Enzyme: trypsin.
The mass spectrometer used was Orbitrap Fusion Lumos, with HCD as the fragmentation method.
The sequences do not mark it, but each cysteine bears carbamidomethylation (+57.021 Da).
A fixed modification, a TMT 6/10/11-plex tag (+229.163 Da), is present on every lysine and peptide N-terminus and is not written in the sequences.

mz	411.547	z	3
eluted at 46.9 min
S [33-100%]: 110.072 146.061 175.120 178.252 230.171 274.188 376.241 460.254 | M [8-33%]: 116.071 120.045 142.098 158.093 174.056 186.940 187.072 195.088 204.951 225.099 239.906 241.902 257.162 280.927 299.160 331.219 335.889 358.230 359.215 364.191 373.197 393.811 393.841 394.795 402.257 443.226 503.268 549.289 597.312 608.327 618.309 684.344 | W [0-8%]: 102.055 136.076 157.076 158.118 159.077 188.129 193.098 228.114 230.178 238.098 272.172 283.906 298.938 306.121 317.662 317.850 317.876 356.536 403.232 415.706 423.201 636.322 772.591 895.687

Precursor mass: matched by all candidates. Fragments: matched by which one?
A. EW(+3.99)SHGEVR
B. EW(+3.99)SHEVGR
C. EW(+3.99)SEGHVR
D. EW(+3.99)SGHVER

EW(+3.99)SHGEVR, listed as A. Compare the matched b and y ions: 11 for A, 8 for B, 8 for C and 9 for D.

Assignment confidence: 0.90
Identified fragments: E immonium at 102.055; H immonium at 110.072; y1-NH3 at 158.093; int. GE-CO at 159.077; y1 at 175.120; int. GE at 187.072; int. HG at 195.088; int. SH at 225.099; cleaved tag at 230.171; y2-NH3 at 257.162; y2 at 274.188; y5 2+ at 299.160; a1 at 331.219; b1 at 359.215; y3 at 403.232; b5 2+ at 415.706; int. HGEV at 423.201; y4-NH3 at 443.226; y4 at 460.254; b2 at 549.289; y5 at 597.312; a3 at 608.327; b3-H2O at 618.309; b3 at 636.322; y6 at 684.344